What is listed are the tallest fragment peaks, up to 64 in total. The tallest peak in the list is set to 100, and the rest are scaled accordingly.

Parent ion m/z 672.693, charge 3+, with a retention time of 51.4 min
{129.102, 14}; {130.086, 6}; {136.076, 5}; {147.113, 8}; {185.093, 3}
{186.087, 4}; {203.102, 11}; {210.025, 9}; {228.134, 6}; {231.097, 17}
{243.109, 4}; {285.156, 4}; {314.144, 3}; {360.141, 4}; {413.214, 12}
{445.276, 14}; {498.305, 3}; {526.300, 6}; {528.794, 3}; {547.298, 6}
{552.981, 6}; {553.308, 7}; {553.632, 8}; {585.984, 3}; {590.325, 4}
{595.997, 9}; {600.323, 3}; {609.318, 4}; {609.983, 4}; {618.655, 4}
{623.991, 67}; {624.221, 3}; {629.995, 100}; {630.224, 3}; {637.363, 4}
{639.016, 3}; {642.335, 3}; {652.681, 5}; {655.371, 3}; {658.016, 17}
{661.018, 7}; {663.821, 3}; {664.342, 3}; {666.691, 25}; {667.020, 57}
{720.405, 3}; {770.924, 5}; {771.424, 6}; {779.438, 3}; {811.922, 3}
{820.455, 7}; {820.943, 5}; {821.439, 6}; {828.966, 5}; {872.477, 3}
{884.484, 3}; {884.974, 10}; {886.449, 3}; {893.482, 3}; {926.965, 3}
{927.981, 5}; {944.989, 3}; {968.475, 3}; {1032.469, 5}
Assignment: TEEVTALRRQVRPMSDK
How sure: 90%
Modified residues: none
Monoisotopic mass: 2015.0582 Da
Explained intensity: 36%
Protein match: Kinesin-like protein KIF21A (KIF21A, Q7Z4S6)
Observed mass: 2015.057 Da
Stretches of unproven order: T1-E2, T5-R9, Q10-R12, P13-D16
What each peak is:
129.10,y1-H2O
130.09,y1-NH3
147.11,y1
203.10,a2
231.10,b2
360.14,b3
528.79,b9++
552.98,y14+++
596.00,y15+++
666.69,precursor-H2O+++
667.02,precursor-NH3+++
720.41,b12++
770.92,y13-NH3++
771.42,y13-NH3++ isotope
779.44,y13++
820.46,y14-NH3++
828.97,y14++
884.48,y15-H2O++
884.97,y15-NH3++
893.48,y15++
926.97,b16-NH3++

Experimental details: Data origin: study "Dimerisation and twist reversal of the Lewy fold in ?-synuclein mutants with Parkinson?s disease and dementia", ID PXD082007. Sampled organism(s): Homo sapiens. Experimental condition: material: brain; extract: sarkosyl-insoluble fraction; clinical group: Parkinson's disease; method: label-free LC-MS/MS, Q Exactive Plus. Digest: trypsin. Fragment ions were generated by HCD.